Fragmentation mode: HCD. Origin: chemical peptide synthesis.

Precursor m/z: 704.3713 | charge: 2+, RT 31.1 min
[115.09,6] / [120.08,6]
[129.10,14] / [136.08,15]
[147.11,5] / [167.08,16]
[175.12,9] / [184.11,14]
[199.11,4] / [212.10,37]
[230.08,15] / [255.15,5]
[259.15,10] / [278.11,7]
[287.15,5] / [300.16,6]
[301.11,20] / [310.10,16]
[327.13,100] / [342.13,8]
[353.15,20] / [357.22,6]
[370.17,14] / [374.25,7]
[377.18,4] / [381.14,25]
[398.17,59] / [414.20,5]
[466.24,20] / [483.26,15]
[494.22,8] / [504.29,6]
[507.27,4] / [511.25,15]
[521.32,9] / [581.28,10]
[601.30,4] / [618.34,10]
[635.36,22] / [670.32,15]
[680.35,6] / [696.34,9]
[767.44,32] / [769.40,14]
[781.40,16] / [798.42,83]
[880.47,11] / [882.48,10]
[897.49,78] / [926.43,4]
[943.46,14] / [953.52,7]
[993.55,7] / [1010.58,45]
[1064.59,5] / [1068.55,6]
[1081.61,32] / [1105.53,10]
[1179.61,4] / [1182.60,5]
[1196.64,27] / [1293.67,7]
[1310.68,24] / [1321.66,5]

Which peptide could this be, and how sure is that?
PNDALVYNFRAK [high]

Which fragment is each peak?
b3 (327.13), y6 (798.42), y7 (897.49), b4 (398.17), y8 (1010.58), b2 (212.10), y9 (1081.61), y10 (1196.64), b4-NH3 (381.14), y11 (1310.68), y5 (635.36), internal NDA (301.11), y6-NH3 (781.40), b3-NH3 (310.10), internal ND (230.08), b5 (511.25), a5 (483.26), immonium Y (136.08), a2 (184.11), a4 (370.17), y1-H2O (129.10), y7-NH3 (880.47), y5-NH3 (618.34), y4 (521.32), b5-NH3 (494.22), y3 (374.25), internal YN (278.11), y8-NH3 (993.55), y4-NH3 (504.29), internal DAL (300.16), immonium F (120.08), y3-NH3 (357.22), y1 (147.11), internal NDAL (414.20), y9-NH3 (1064.59), y10-NH3 (1179.61), internal VYN (377.18)

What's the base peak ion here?
The identity of the m/z 327.13 peak is b3: the first 3 residues (PND), charge 1+.

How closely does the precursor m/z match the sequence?
The mass error is -1.8 ppm, as the calculated m/z is 704.3726.

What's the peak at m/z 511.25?
Ion b5 is the peak at m/z 511.25: the first 5 residues (PNDAL), charge 1+.

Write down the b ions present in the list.
b2, b3, b4 and b5.